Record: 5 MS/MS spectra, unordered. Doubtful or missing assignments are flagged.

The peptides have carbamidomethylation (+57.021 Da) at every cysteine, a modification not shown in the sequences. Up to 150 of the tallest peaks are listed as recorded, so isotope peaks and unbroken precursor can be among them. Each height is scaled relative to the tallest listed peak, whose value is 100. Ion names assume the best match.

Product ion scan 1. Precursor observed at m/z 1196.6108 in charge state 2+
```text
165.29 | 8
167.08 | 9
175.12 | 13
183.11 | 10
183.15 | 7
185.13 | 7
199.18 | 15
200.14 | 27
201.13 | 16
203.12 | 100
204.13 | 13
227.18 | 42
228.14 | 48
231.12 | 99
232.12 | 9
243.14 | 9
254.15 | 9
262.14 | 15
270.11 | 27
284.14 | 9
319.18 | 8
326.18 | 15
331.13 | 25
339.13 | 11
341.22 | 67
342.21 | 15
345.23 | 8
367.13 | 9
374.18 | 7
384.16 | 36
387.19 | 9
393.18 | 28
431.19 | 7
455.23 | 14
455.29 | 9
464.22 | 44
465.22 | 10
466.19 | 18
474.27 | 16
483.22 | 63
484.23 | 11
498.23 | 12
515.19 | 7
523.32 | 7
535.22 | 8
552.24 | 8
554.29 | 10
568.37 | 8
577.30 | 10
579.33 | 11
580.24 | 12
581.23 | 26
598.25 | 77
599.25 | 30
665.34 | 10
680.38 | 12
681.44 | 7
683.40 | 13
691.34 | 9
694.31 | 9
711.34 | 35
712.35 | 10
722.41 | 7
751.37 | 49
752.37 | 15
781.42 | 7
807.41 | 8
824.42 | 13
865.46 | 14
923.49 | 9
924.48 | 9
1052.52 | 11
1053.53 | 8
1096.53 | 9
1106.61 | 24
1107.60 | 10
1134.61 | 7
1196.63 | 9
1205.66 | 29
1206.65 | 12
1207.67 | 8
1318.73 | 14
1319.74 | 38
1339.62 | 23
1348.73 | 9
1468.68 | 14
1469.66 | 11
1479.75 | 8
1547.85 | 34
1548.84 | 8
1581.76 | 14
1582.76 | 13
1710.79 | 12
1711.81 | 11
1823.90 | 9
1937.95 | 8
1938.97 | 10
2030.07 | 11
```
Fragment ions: none made
Proposed peptide: not identified

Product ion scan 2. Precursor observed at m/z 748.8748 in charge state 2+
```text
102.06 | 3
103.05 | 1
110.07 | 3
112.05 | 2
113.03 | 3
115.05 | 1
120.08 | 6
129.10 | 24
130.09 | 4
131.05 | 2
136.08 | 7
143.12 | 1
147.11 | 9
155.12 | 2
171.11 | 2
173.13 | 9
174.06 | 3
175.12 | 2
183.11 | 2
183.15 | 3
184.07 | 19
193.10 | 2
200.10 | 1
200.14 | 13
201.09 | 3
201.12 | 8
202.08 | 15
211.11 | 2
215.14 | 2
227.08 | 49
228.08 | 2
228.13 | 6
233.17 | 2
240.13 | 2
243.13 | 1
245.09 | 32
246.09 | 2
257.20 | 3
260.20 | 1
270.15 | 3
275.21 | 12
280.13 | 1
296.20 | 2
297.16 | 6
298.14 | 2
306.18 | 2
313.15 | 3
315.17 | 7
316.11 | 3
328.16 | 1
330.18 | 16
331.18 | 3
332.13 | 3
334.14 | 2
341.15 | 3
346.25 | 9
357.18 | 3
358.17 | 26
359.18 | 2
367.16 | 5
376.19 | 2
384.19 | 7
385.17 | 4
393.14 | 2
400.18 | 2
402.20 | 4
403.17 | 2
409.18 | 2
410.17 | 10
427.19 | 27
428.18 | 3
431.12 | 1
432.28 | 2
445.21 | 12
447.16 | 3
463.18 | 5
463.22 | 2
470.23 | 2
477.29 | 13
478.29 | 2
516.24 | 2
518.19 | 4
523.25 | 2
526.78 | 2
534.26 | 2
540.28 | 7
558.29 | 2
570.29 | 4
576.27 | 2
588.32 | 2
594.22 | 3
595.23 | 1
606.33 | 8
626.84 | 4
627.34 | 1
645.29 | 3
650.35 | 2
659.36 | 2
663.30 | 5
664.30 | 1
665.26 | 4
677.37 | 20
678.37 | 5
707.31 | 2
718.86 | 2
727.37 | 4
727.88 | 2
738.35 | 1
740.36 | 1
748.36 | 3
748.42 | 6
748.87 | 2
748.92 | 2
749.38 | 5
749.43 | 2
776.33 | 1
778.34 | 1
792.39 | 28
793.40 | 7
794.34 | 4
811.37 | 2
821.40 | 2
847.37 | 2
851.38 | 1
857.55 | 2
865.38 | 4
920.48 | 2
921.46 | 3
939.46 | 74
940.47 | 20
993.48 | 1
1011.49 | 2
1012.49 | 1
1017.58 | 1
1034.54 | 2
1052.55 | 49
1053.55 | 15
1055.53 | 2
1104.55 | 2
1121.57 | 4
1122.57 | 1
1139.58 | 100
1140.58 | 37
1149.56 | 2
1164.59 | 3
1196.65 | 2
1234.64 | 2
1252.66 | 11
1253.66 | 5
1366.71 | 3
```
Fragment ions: 147.11 (y1) | 275.21 (y2) | 346.25 (y3) | 477.29 (y4) | 606.33 (y5) | 677.37 (y6) | 792.39 (y7) | 939.46 (y8) | 470.23 (y8^2) | 1052.55 (y9) | 526.78 (y9^2) | 1139.58 (y10) | 570.29 (y10^2) | 1252.66 (y11) | 626.84 (y11^2) | 129.10 (y1-H2O) | 130.09 (y1-NH3) | 257.20 (y2-H2O) | 588.32 (y5-H2O) | 659.36 (y6-H2O) | 921.46 (y8-H2O) | 1034.54 (y9-H2O) | 1121.57 (y10-H2O) | 102.06 (a1) | 740.36 (precursor-NH3^2) | 748.87 (precursor^2) | 173.13 (internal-LS-CO) | 183.11 (internal-LS-H2O) | 200.14 (internal-AK) | 201.09 (internal-AE) | 201.12 (internal-LS) | 316.11 (internal-DAE) | 331.18 (internal-MAK) | 332.13 (internal-AEM) | 334.14 (internal-FDA) | 376.19 (internal-LFD) | 403.17 (internal-AEMA) | 447.16 (internal-DAEM) | 463.18 (internal-FDAE) | 463.22 (internal-SLFD) | 120.08 (immonium F) | 478.29 (y4 isotope) | 627.34 (y11^2 isotope) | 678.37 (y6 isotope) | 793.40 (y7 isotope) | 940.47 (y8 isotope) | 1053.55 (y9 isotope) | 1122.57 (y10-H2O isotope) | 1140.58 (y10 isotope) | 1253.66 (y11 isotope)
Proposed peptide: (+42.01)-SN(+0.98)LSLFDAEMAKK
Conf.: 90%

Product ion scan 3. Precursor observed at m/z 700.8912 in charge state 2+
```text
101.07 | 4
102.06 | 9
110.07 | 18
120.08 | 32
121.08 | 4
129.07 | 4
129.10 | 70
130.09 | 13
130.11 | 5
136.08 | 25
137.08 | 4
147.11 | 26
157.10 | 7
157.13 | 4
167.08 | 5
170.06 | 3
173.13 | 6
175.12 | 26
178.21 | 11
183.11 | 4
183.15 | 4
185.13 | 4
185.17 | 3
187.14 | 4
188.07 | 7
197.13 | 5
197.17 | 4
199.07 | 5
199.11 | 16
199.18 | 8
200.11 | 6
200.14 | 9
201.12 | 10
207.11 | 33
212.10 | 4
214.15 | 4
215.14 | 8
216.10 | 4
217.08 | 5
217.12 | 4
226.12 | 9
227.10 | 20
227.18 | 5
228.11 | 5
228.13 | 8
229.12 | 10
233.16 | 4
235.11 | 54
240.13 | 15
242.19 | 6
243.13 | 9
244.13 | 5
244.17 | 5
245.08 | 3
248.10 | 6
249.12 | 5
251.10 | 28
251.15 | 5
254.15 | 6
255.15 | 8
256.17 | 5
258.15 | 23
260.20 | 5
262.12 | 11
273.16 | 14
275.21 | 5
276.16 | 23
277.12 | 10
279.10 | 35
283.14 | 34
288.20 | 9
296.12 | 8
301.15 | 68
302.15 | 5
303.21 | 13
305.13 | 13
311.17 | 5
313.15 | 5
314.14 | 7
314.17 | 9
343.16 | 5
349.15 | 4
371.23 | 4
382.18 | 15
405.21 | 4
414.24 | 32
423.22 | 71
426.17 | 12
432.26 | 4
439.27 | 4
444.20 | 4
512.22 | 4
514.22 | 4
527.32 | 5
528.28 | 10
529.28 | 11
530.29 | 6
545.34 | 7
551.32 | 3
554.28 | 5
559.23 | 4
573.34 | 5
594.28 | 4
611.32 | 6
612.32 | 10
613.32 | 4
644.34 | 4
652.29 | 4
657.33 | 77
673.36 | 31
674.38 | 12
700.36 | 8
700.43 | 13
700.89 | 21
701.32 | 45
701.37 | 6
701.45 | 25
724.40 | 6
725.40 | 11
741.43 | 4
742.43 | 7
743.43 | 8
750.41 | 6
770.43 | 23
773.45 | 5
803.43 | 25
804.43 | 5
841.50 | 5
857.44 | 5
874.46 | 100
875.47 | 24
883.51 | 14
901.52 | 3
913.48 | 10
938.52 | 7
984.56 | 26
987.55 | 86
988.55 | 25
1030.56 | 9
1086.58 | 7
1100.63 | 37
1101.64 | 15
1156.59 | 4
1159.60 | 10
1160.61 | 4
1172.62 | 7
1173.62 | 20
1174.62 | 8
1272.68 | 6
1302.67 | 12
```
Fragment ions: 147.11 (y1) | 874.46 (y8) | 987.55 (y9) | 1159.60 (y11) | 1272.68 (y12) | 242.19 (b2) | 414.24 (b4) | 527.32 (b5) | 913.48 (b8) | 129.10 (y1-H2O) | 130.09 (y1-NH3) | 200.14 (y2-H2O) | 201.12 (y2-NH3) | 314.17 (y6-NH3^2) | 857.44 (y8-NH3) | 700.89 (precursor^2) | 102.06 (immonium E) | 130.11 (y1-H2O isotope) | 875.47 (y8 isotope) | 988.55 (y9 isotope) | 1160.61 (y11 isotope)
Proposed peptide: KLGN(+0.98)IETRGNVAK
Conf.: 90%

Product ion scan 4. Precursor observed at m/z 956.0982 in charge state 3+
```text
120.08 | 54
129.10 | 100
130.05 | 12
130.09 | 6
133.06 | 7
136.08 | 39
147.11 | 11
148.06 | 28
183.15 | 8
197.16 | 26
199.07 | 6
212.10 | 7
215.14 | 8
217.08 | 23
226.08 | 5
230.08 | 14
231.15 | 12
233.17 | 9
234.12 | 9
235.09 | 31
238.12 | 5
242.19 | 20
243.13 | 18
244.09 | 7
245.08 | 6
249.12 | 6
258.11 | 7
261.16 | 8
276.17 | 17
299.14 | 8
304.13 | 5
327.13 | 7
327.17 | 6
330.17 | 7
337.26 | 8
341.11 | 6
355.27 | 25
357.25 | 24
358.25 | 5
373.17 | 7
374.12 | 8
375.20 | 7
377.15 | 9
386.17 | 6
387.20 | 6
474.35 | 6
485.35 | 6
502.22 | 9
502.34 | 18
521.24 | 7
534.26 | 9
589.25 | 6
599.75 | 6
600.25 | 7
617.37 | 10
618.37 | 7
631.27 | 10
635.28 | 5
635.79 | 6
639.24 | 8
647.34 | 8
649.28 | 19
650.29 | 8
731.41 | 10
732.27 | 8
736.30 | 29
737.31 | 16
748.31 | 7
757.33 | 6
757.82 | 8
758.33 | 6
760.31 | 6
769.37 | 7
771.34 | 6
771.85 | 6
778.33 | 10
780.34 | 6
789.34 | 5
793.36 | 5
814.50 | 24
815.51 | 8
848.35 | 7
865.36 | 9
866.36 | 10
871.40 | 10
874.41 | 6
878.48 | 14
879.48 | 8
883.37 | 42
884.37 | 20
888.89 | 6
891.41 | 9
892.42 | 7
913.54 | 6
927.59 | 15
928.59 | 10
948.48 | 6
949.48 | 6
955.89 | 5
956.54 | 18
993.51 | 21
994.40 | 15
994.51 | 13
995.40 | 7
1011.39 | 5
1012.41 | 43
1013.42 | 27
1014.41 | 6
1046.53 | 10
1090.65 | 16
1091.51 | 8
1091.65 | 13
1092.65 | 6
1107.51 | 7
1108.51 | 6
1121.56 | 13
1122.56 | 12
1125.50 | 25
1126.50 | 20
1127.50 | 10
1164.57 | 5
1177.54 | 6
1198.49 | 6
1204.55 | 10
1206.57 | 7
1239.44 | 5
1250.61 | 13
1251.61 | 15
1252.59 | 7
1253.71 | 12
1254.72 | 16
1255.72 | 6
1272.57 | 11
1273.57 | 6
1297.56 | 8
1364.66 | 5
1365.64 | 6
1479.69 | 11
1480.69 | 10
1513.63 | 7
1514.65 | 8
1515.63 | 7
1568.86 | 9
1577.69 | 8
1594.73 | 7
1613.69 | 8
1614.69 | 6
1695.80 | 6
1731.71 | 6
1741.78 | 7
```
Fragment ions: 148.06 (y1) | 235.09 (y2) | 736.30 (y6) | 883.37 (y7) | 1012.41 (y8) | 1125.50 (y9) | 1272.57 (y10) | 994.40 (y16^2) | 242.19 (b2) | 355.27 (b3) | 502.34 (b4) | 617.37 (b5) | 731.41 (b6) | 878.48 (b7) | 993.51 (b8) | 1121.56 (b9) | 1250.61 (b10) | 1364.66 (b11) | 1479.69 (b12) | 130.05 (y1-H2O) | 217.08 (y2-H2O) | 865.36 (y7-H2O) | 337.26 (b3-H2O) | 474.35 (a4) | 373.17 (internal-KED) | 374.12 (internal-EDE) | 375.20 (internal-NFI) | 377.15 (internal-FN(+0.98)N) | 502.22 (internal-KEDE) | 534.26 (internal-EFKE) | 120.08 (immonium F) | 618.37 (b5 isotope) | 737.31 (y6 isotope) | 866.36 (y7-H2O isotope) | 879.48 (b7 isotope) | 884.37 (y7 isotope) | 994.51 (b8 isotope) | 1013.42 (y8 isotope) | 1014.41 (y8 2nd isotope) | 1122.56 (b9 isotope) | 1126.50 (y9 isotope) | 1127.50 (y9 2nd isotope) | 1251.61 (b10 isotope) | 1273.57 (y10 isotope) | 1480.69 (b12 isotope)
Proposed peptide: KIIFN(+0.98)NFDQENDNFIEFKEDESE at M+1
Conf.: 50%
Alternative assignments: KIIFN(+0.98)NFDQEN(+0.98)DNFIEFKEDESE, 20%; KIIFN(+0.98)NFDQENDN(+0.98)FIEFKEDESE, 10%; something else, 20%

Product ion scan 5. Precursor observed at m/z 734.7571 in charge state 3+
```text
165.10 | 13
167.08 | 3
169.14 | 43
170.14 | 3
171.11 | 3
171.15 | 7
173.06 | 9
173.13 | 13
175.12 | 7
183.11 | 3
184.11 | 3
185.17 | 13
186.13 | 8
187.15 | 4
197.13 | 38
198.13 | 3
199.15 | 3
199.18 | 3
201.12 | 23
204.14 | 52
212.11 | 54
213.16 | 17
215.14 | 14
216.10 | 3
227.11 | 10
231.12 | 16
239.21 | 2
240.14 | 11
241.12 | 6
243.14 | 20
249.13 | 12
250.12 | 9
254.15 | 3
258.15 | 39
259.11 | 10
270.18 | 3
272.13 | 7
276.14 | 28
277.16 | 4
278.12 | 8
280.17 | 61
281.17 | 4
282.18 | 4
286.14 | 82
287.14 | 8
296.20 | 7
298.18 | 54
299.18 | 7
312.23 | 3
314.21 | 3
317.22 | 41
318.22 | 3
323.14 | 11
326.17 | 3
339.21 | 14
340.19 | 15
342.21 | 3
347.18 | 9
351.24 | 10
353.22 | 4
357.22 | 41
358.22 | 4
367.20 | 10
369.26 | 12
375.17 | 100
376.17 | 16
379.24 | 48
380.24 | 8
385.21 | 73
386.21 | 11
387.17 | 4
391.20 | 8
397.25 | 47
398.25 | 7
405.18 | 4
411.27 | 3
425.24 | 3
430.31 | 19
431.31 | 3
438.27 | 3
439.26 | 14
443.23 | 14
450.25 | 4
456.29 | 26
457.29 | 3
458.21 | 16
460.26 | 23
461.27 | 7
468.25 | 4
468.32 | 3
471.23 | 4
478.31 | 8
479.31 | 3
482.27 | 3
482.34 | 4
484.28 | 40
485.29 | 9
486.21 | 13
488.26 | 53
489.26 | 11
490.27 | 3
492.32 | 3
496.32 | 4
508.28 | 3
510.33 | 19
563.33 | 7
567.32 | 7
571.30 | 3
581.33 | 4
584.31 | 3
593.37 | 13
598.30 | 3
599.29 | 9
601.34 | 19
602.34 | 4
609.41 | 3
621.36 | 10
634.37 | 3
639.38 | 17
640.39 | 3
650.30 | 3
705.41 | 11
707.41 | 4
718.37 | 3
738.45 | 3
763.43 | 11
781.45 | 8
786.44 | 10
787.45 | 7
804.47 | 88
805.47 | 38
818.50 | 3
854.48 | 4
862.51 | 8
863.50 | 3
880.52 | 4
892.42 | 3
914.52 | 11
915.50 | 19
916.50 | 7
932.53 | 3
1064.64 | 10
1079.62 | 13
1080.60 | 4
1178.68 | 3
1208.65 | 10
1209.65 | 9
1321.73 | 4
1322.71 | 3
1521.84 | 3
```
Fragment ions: 204.14 (y2) | 317.22 (y3) | 430.31 (y4) | 593.37 (y5) | 707.41 (y6) | 804.47 (y7) | 932.53 (y8) | 1208.65 (y10) | 1321.73 (y11) | 1521.84 (y13) | 639.38 (y17^3) | 173.06 (b2) | 286.14 (b3) | 385.21 (b4) | 484.28 (b5) | 581.33 (b6) | 781.45 (b8) | 880.52 (b9) | 186.13 (y2-H2O) | 915.50 (y8-NH3) | 367.20 (b4-H2O) | 563.33 (b6-H2O) | 862.51 (b9-H2O) | 863.50 (b9-NH3) | 258.15 (a3) | 357.22 (a4) | 456.29 (a5) | 270.18 (internal-GIV) | 280.17 (internal-PVT-H2O) | 296.20 (internal-VVP) | 298.18 (internal-PVT) | 312.23 (internal-IVV) | 314.21 (internal-TVI) | 342.21 (internal-VIE) | 369.26 (internal-GIVV) | 375.17 (internal-PNY) | 387.17 (internal-EFQ-H2O) | 391.20 (internal-NYI) | 397.25 (internal-VPVT) | 405.18 (internal-EFQ) | 488.26 (internal-PNYI) | 510.33 (internal-PVTVI) | 601.34 (internal-PNYII) | 281.17 (internal-PVT-H2O isotope) | 287.14 (b3 isotope) | 299.18 (internal-PVT isotope) | 318.22 (y3 isotope) | 358.22 (a4 isotope) | 376.17 (internal-PNY isotope) | 386.21 (b4 isotope) | 398.25 (internal-VPVT isotope) | 431.31 (y4 isotope) | 457.29 (a5 isotope) | 485.29 (b5 isotope) | 489.26 (internal-PNYI isotope) | 490.27 (internal-PNYI 2nd isotope) | 602.34 (internal-PNYII isotope) | 805.47 (y7 isotope) | 916.50 (y8-NH3 isotope) | 1209.65 (y10 isotope)
Proposed peptide: N(+0.98)GIVVPVTVIEFQPNYIIGK at M+1
Conf.: 99%

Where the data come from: This sample is of Borreliella burgdorferi origin.